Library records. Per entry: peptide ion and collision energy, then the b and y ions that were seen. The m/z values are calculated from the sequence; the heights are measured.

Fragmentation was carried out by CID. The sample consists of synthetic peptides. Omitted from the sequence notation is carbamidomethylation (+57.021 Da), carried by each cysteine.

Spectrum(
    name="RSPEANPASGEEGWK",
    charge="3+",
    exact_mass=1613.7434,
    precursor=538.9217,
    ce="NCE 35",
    mass=[167.100, 171.100, 195.610, 235.622, 244.140, 260.132, 271.140, 328.162, 333.192, 341.193, 353.164, 376.688, 390.214, 396.680, 412.206, 432.198, 455.723, 470.236, 480.725, 484.233, 519.256, 541.273, 548.755, 573.265, 613.276, 641.787, 648.299, 655.316, 686.312, 705.320, 729.828, 734.826, 752.369, 792.352, 823.406, 863.389, 910.438, 960.442, 1225.544, 1282.566],
    h=[0.01, 0.01, 0.01, 0.01, 0.02, 0.01, 0.03, 0.18, 0.03, 0.01, 0.02, 0.53, 0.09, 0.10, 1.00, 0.01, 0.40, 0.19, 0.60, 0.06, 0.11, 0.03, 0.02, 0.03, 0.07, 0.06, 0.09, 0.88, 0.05, 0.39, 0.02, 0.24, 0.03, 0.97, 0.05, 0.06, 0.01, 0.12, 0.01, 0.01],
    annotation=["y2 2+", "b3 2+", "y3 2+", "b4 2+", "b2", "y4 2+", "b5 2+", "b6 2+", "y2", "b3", "y6 2+", "b7 2+", "y3", "y7 2+", "b8 2+", "y8 2+", "b9 2+", "b4", "y9 2+", "b10 2+", "y4", "b5", "b11 2+", "y11 2+", "b12 2+", "b13 2+", "y5", "b6", "y13 2+", "y6", "y14 2+", "b14 2+", "b7", "y7", "b8", "y8", "b9", "y9", "b12", "b13"]
)

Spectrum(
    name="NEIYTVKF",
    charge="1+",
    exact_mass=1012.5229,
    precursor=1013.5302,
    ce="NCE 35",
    mass=[294.181, 357.177, 393.250, 494.297, 520.240, 621.288, 657.361, 720.356, 770.445, 848.451, 899.487],
    h=[0.10, 0.77, 0.14, 0.55, 0.34, 0.53, 1.00, 0.62, 0.61, 0.12, 0.06],
    annotation=["y2", "b3", "y3", "y4", "b4", "b5", "y5", "b6", "y6", "b7", "y7"]
)

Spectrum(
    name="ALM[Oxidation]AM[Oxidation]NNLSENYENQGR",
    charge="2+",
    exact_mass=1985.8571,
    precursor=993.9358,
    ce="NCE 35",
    mass=[332.164, 360.199, 403.201, 474.242, 505.220, 550.236, 603.284, 605.278, 662.300, 664.279, 719.321, 766.348, 778.322, 792.839, 828.358, 880.391, 891.406, 901.875, 958.417, 978.438, 1009.433, 1096.465, 1107.481, 1209.549, 1221.524, 1323.592, 1384.587, 1437.635, 1513.630, 1584.671, 1627.673, 1655.708, 1755.731, 1802.743, 1812.753],
    h=[0.03, 0.09, 0.03, 0.36, 0.01, 0.08, 0.43, 0.01, 0.01, 0.07, 0.01, 0.37, 0.12, 0.01, 0.12, 0.59, 0.40, 0.26, 0.03, 0.10, 0.34, 1.00, 0.15, 0.27, 0.14, 0.17, 0.15, 0.21, 0.15, 0.08, 0.07, 0.12, 0.09, 0.01, 0.02],
    annotation=["b3", "y3", "b4", "y4", "y8 2+", "b5", "y5", "y10 2+", "y11 2+", "b6", "y12 2+", "y6", "b7", "y13 2+", "y14 2+", "y7", "b8", "y15 2+", "y16 2+", "b9", "y8", "y9", "b10", "y10", "b11", "y11", "b12", "y12", "b13", "y13", "b14", "y14", "b15", "y15", "b16"]
)

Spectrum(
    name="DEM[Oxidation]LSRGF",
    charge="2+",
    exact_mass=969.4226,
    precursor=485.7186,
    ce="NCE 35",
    mass=[166.086, 223.108, 245.077, 290.166, 363.684, 379.209, 392.112, 403.179, 428.205, 466.241, 505.196, 579.325, 592.228, 726.360, 748.329, 805.351, 855.403],
    h=[0.15, 0.38, 0.26, 0.01, 0.66, 0.32, 0.58, 0.14, 0.08, 1.00, 0.20, 0.95, 0.13, 0.67, 0.63, 0.21, 0.01],
    annotation=["y1", "y2", "b2", "y5 2+", "y6 2+", "y3", "b3", "b7 2+", "y7 2+", "y4", "b4", "y5", "b5", "y6", "b6", "b7", "y7"]
)

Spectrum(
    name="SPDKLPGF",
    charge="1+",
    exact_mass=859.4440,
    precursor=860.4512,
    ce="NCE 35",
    mass=[300.119, 320.160, 428.214, 433.245, 541.298, 561.340, 638.351, 676.366, 695.372, 773.419],
    h=[0.02, 0.02, 0.20, 0.03, 1.00, 0.05, 0.02, 0.04, 0.04, 0.01],
    annotation=["b3", "y3", "b4", "y4", "b5", "y5", "b6", "y6", "b7", "y7"]
)

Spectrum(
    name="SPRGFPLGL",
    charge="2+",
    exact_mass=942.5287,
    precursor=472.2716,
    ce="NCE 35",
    mass=[132.102, 185.092, 189.123, 273.145, 302.207, 321.672, 341.193, 378.214, 380.229, 398.215, 399.260, 406.724, 428.756, 545.283, 546.329, 603.350, 642.336, 755.420, 759.451, 812.441],
    h=[0.01, 0.01, 0.38, 0.01, 0.03, 0.13, 0.05, 0.30, 0.01, 0.34, 0.44, 0.66, 0.01, 0.51, 0.13, 0.02, 0.03, 1.00, 0.01, 0.22],
    annotation=["y1", "b2", "y2", "b5 2+", "y3", "b6 2+", "b3", "b7 2+", "y7 2+", "b4", "y4", "b8 2+", "y8 2+", "b5", "y5", "y6", "b6", "b7", "y7", "b8"]
)

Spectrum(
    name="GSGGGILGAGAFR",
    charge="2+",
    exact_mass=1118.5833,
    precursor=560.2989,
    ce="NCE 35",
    mass=[175.119, 202.082, 259.104, 316.125, 322.187, 346.198, 393.224, 402.740, 429.209, 431.251, 450.246, 459.761, 521.283, 542.293, 578.305, 599.315, 670.352, 691.389, 727.373, 798.410, 804.473, 861.494, 918.516, 945.479, 975.537, 1062.569],
    h=[0.02, 0.01, 0.02, 0.02, 0.09, 0.01, 0.10, 0.01, 0.18, 0.01, 0.31, 0.01, 0.16, 0.36, 1.00, 0.04, 0.12, 0.91, 0.03, 0.05, 0.07, 0.05, 0.02, 0.03, 0.02, 0.01],
    annotation=["y1", "b3", "b4", "b5", "y2", "y7 2+", "y3", "y8 2+", "b6", "y9 2+", "y4", "y10 2+", "y5", "b7", "y6", "b8", "b9", "y7", "b10", "b11", "y8", "y9", "y10", "b12", "y11", "y12"]
)

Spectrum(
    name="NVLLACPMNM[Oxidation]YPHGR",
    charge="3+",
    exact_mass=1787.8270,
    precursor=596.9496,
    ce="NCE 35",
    mass=[175.119, 185.103, 214.119, 232.140, 315.161, 327.203, 369.199, 388.679, 440.287, 466.252, 511.221, 511.324, 559.747, 629.315, 639.762, 671.354, 675.281, 731.823, 768.407, 776.351, 779.354, 788.365, 837.899, 890.394, 899.448, 1013.491, 1021.434, 1118.487, 1160.526],
    h=[0.01, 0.01, 0.06, 0.01, 0.01, 0.08, 0.01, 0.01, 0.06, 0.02, 0.05, 0.05, 0.12, 0.01, 0.16, 0.02, 0.30, 0.35, 0.01, 0.01, 0.01, 1.00, 0.01, 0.01, 0.01, 0.01, 0.01, 0.01, 0.01],
    annotation=["y1", "y3 2+", "b2", "y2", "y5 2+", "b3", "y3", "y6 2+", "b4", "y4", "y8 2+", "b5", "y9 2+", "y5", "y10 2+", "b6", "y11 2+", "y12 2+", "b7", "y6", "b13 2+", "y13 2+", "y14 2+", "y7", "b8", "b9", "y8", "y9", "b10"]
)

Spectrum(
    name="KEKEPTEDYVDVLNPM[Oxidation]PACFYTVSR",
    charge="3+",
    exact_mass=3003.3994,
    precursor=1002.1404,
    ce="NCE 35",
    mass=[313.169, 357.195, 361.219, 386.240, 462.267, 479.230, 502.237, 515.282, 550.763, 610.296, 612.335, 624.281, 625.330, 667.809, 672.807, 713.383, 717.343, 729.829, 772.399, 773.885, 786.371, 830.907, 835.905, 842.425, 879.433, 893.419, 932.429, 942.953, 952.951, 957.452, 1003.467, 1024.484, 1036.996, 1100.519, 1117.011, 1120.516, 1146.519, 1190.545, 1219.584, 1245.569, 1247.555, 1272.077, 1322.601, 1334.611, 1344.608, 1372.135, 1415.651, 1433.679, 1438.660, 1458.650, 1546.764, 1571.734, 1660.807, 1670.803, 1757.859, 1785.830, 1884.898, 1904.895],
    h=[0.01, 0.01, 0.01, 0.01, 0.04, 0.01, 0.01, 0.04, 0.04, 0.02, 0.01, 0.05, 0.06, 0.07, 1.00, 0.02, 0.10, 0.19, 0.07, 0.17, 0.04, 0.64, 0.02, 0.16, 0.06, 0.02, 0.12, 0.03, 0.33, 0.10, 0.01, 0.02, 0.02, 0.85, 0.01, 0.03, 0.02, 0.03, 0.06, 0.04, 0.05, 0.01, 0.03, 0.07, 0.60, 0.01, 0.03, 0.06, 0.02, 0.14, 0.11, 0.04, 0.26, 0.01, 0.01, 0.01, 0.01, 0.01],
    annotation=["y5 2+", "b6 2+", "y3", "b3", "y4", "b8 2+", "y8 2+", "b4", "y9 2+", "b10 2+", "b5", "y10 2+", "y5", "b11 2+", "y11 2+", "b6", "b12 2+", "y12 2+", "y6", "b13 2+", "y13 2+", "b14 2+", "y14 2+", "b7", "b15 2+", "y15 2+", "y7", "y16 2+", "b16 2+", "b8", "y8", "y17 2+", "b18 2+", "y9", "b19 2+", "b9", "y19 2+", "b20 2+", "b10", "y21 2+", "y10", "b21 2+", "b22 2+", "b11", "y11", "b23 2+", "b24 2+", "b12", "y24 2+", "y12", "b13", "y13", "b14", "y14", "b15", "y15", "y16", "b16"]
)

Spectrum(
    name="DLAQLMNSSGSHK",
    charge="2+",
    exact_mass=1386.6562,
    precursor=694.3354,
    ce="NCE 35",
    mass=[229.118, 284.172, 300.155, 371.204, 424.190, 428.214, 428.225, 480.732, 515.257, 541.298, 544.761, 602.289, 621.283, 636.822, 672.339, 716.332, 786.381, 847.373, 873.413, 960.445, 960.457, 1017.467, 1088.515, 1104.499, 1159.552, 1241.558, 1272.636],
    h=[0.14, 0.06, 0.14, 0.07, 0.04, 0.19, 0.19, 0.08, 0.18, 0.22, 0.23, 0.27, 0.11, 1.00, 0.40, 0.45, 0.09, 0.78, 0.09, 0.61, 0.61, 0.02, 0.18, 0.01, 0.08, 0.16, 0.01],
    annotation=["b2", "y2", "b3", "y3", "y8 2+", "b4", "y4", "y9 2+", "y5", "b5", "y10 2+", "y6", "b12 2+", "y12 2+", "b6", "y7", "b7", "y8", "b8", "b9", "y9", "b10", "y10", "b11", "y11", "b12", "y12"]
)

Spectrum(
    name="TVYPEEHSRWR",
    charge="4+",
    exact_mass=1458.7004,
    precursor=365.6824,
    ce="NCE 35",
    mass=[173.105, 175.119, 181.103, 201.123, 202.115, 247.802, 259.153, 290.816, 302.669, 361.198, 366.181, 371.199, 420.535, 429.204, 435.720, 461.239, 472.211, 500.241, 517.299, 548.768, 590.282, 604.331, 630.299, 719.325],
    h=[0.13, 0.01, 0.01, 0.07, 0.01, 0.01, 0.01, 0.02, 0.01, 0.01, 0.01, 0.01, 1.00, 0.01, 0.02, 0.01, 0.01, 0.04, 0.01, 0.08, 0.01, 0.01, 0.01, 0.01],
    annotation=["y3 3+", "y1", "y2 2+", "b2", "y4 3+", "y5 3+", "y3 2+", "y6 3+", "y4 2+", "y2", "y8 3+", "y5 2+", "y9 3+", "b10 3+", "y6 2+", "b4", "b8 2+", "y7 2+", "y3", "y8 2+", "b5", "y4", "y9 2+", "b6"]
)

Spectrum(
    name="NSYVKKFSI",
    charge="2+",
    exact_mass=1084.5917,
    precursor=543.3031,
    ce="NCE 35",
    mass=[202.082, 219.134, 311.700, 361.234, 365.146, 366.202, 434.240, 442.766, 464.214, 477.756, 486.282, 494.297, 592.309, 622.392, 720.404, 721.461, 867.472, 884.524, 954.504, 971.556],
    h=[0.09, 0.11, 0.01, 0.02, 0.37, 0.09, 0.08, 0.45, 0.12, 0.29, 1.00, 0.20, 0.01, 0.41, 0.09, 0.49, 0.14, 0.24, 0.03, 0.01],
    annotation=["b2", "y2", "y5 2+", "y6 2+", "b3", "y3", "b7 2+", "y7 2+", "b4", "b8 2+", "y8 2+", "y4", "b5", "y5", "b6", "y6", "b7", "y7", "b8", "y8"]
)